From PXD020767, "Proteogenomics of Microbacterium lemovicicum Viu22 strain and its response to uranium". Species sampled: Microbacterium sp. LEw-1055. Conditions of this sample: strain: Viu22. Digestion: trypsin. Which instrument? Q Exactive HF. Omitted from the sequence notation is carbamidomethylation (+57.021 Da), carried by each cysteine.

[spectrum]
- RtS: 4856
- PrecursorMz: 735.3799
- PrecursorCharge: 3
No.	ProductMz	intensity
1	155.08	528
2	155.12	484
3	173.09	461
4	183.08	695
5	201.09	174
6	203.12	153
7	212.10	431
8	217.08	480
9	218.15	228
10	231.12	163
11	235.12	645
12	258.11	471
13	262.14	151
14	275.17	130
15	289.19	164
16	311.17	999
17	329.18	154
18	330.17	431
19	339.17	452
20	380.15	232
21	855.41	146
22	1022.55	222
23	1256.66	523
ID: EAGVYSEIVPHTFTAAEIAAK
Assignment confidence: good, 90%
Modified residues: none
Elemental formula: C100H154N24O32
Theoretical neutral mass: 2203.1161 Da
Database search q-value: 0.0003
Order not fixed by the main ion series: E1-A2, V4-V9, P10-H11, T12-I18, A20-K21
Assignments:
173.09 → a2
183.08 → b2-H2O
201.09 → b2
218.15 → y2
258.11 → b3
289.19 → y3
330.17 → SEI internal
339.17 → b4-H2O
380.15 → YSE internal
1022.55 → y10
1256.66 → y12